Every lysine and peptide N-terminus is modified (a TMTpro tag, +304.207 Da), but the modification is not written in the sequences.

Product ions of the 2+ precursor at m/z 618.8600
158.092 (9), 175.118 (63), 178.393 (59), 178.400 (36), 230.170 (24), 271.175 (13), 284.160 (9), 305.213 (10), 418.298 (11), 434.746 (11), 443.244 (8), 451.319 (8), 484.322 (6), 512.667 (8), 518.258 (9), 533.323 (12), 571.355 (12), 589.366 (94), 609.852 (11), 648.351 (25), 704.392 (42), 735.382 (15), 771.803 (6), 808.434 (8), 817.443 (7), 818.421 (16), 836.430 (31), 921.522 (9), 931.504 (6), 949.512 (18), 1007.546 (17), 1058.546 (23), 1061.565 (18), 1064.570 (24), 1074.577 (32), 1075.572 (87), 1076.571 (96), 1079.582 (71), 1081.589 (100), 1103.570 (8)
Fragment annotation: [(158.092, "y(1)-NH3"), (175.118, "y(1)"), (271.175, "y(2)-NH3"), (305.213, "whole tag"), (418.298, "b(1)"), (484.322, "y(4)-H2O"), (533.323, "b(2)"), (571.355, "y(5)-H2O"), (589.366, "y(5)"), (609.852, "parent-H2O 2+"), (648.351, "b(3)"), (704.392, "y(6)"), (735.382, "b(4)"), (808.434, "a(5)"), (818.421, "b(5)-H2O"), (836.430, "b(5)"), (921.522, "a(6)"), (931.504, "b(6)-H2O"), (949.512, "b(6)")]
Rank 1: LDDSTLLR - 99%
PTMs: only the fixed ones
Calculated monoisotopic mass: 1235.7046 Da
Mass error: +0.7 ppm
Stretches of unproven order: none

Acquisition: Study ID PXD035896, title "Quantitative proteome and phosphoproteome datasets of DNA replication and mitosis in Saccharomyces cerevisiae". Species sampled: Saccharomyces cerevisiae. Enzyme: trypsin. Fragmentation | HCD.